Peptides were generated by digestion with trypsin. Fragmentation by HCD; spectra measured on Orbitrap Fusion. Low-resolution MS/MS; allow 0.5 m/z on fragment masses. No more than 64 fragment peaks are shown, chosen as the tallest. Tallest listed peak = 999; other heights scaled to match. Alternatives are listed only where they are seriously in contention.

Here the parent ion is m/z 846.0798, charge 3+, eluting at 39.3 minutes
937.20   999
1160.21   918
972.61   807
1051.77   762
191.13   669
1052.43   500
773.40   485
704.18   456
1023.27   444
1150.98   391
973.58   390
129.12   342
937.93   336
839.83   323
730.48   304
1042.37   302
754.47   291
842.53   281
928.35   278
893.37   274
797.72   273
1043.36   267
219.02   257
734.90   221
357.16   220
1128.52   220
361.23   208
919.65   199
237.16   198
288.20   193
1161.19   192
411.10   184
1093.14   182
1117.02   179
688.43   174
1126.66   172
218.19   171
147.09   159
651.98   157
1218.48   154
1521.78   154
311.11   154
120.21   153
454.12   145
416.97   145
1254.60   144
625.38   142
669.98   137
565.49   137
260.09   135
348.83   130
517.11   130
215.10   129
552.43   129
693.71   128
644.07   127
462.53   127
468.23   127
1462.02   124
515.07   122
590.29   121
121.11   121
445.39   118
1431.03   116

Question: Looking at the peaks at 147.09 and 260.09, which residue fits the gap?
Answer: With a residue mass of 113.08, leucine or isoleucine (L/I) matches the gap of 113.00.

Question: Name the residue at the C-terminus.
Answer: K, lysine.

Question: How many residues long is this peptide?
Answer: It has 23 residues.

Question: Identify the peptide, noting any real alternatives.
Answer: AFSEGTASTYDYDSKDRAPLTIK
Probability correct: 99%

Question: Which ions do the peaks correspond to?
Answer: 937.20: y(16)^2+, 972.61: y(17)^2+, 1051.77: y(19)^2+, 191.13: a(2), 773.40: y(21)^3+, 704.18: y(12)^2+, 1023.27: y(18)^2+, 129.12: y(1)-18, 893.37: y(15)^2+, 797.72: b(22)^3+, 219.02: b(2), 1128.52: y(10), 361.23: y(3), 288.20: b(3)-18, 688.43: b(19)^3+, 147.09: y(1), 1521.78: y(13), 120.21: Imm-F, 625.38: y(6)-17 or y(16)^3+, 260.09: y(2)

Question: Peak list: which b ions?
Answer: b2, b19 and b22.

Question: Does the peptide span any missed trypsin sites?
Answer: No cut occurred after K15 and R17, so the count is 2.

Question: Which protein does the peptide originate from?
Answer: Vacuolar protein sorting-associated protein 13C isoform X1 (vps13c.L, A0A8J1MMF3), residues 2419 to 2441 (shared; other genes: 1).